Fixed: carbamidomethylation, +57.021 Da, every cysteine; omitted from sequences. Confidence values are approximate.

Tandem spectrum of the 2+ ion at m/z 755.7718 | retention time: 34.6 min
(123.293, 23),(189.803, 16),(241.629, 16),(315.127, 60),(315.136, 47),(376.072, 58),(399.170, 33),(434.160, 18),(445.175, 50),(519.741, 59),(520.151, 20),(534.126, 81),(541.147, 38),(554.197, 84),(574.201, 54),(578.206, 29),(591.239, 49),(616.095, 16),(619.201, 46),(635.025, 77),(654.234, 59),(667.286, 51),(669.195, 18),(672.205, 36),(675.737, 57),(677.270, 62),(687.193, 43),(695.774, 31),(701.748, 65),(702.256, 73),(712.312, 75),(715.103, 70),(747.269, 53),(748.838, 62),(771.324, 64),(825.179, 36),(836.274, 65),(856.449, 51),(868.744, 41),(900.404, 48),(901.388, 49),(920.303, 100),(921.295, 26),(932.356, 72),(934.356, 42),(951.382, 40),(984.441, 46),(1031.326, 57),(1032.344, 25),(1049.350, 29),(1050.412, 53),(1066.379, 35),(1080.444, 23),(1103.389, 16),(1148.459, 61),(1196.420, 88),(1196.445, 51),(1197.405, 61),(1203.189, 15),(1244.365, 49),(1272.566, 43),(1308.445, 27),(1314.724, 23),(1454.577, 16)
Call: ADQFEY[Phospho]VMY[Phospho]GK, very strong, 99%
PTMs: phosphorylation on Y6 and phosphorylation on Y9
Formula: C62H89N13O25P2S
Precursor error: +0.1 ppm
Bond coverage: 5 of 10
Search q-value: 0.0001
Species: Homo sapiens
Precursor neutral mass: 1509.529 Da
Interpreted peaks: 315.127 = b3, 445.175 = b4-NH3, 520.151 = int FEY[Phospho], 578.206 = y4, 591.239 = b5, 654.234 = y9-NH3++, 677.270 = y5, 747.269 = precursor-NH3++, 920.303 = y6, 1031.326 = y7-H2O, 1049.350 = y7, 1196.420 = y8

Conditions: Species sampled: Homo sapiens. Sample conditions: strain: HEK293T; material: cell lysate; extract: TiO2 phosphopeptide enrichment. Digestion was done with trypsin.